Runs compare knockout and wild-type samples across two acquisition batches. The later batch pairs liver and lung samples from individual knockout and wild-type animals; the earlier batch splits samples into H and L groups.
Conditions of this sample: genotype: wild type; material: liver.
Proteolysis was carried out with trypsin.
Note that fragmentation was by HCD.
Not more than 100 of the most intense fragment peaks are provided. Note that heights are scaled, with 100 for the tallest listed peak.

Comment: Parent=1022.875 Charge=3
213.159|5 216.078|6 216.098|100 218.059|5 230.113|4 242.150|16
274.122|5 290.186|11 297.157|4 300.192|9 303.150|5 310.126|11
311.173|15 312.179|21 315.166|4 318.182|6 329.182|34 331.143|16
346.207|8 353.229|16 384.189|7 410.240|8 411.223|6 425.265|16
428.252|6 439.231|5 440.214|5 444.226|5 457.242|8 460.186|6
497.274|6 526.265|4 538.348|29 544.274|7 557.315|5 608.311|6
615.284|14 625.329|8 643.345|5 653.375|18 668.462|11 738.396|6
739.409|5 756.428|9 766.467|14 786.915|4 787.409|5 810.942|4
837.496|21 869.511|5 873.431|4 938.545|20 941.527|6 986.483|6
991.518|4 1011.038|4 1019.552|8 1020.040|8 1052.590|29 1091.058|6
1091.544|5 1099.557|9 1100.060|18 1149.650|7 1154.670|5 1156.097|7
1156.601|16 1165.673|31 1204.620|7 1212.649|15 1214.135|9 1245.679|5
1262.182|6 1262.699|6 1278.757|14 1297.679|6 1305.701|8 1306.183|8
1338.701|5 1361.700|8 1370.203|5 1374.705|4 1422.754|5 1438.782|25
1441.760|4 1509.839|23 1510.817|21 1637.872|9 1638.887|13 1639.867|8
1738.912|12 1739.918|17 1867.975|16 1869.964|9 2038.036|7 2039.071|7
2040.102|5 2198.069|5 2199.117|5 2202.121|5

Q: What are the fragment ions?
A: {"312.179": "y2", "425.265": "y3", "538.348": "y4", "653.375": "y5", "766.467": "y6", "837.496": "y7", "938.545": "y8", "1052.590": "y9", "1165.673": "y10", "1278.757": "y11", "1438.782": "y12", "1509.839": "y13", "1637.872": "y14", "1738.912": "y15", "1867.975": "y16", "1019.552": "y18^2", "1099.557": "y19^2", "1156.097": "y20^2", "1212.649": "y21^2", "1262.182": "y22^2", "1305.701": "y23^2", "216.098": "b2", "329.182": "b3", "457.242": "b4", "544.274": "b5", "643.345": "b6", "756.428": "b7", "869.511": "b8", "318.182": "y5-H2O^2", "410.240": "y7-H2O^2", "810.942": "y14-NH3^2", "1011.038": "y18-NH3^2", "1091.058": "y19-NH3^2", "311.173": "b3-H2O", "439.231": "b4-H2O", "440.214": "b4-NH3", "526.265": "b5-H2O", "625.329": "b6-H2O", "739.409": "b7-NH3", "213.159": "int. VL", "218.059": "int. C[Carbamidomethyl]G", "230.113": "int. TQ", "242.150": "int. QL", "274.122": "int. LC[Carbamidomethyl]", "297.157": "int. QSV-H2O", "300.192": "int. SVL", "315.166": "int. QSV", "331.143": "int. LC[Carbamidomethyl]G", "428.252": "int. LQSV", "444.226": "int. LLC[Carbamidomethyl]G", "460.186": "int. C[Carbamidomethyl]GIE", "1100.060": "y19^2 13C", "1156.601": "y20^2 13C", "1638.887": "y14 13C", "1739.918": "y15 13C"}

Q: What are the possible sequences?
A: SQLQSVLLC[Carbamidomethyl]GIETQAC[Carbamidomethyl]ILNTALDLLHR
Chance of being right: 99%

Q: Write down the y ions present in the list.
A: y2, y3, y4, y5, y6, y7, y8, y9, y10, y11, y12, y13, y14, y15, y16, y18, y19, y20, y21, y22 and y23.

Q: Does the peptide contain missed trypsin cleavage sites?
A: Missed cleavages: none.

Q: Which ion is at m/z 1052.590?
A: m/z 1052.590: y9, the last 9 residues (NTALDLLHR), charge 1+.

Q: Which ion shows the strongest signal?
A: The peak at m/z 216.098 is b2: the first 2 residues (SQ), charge 1+.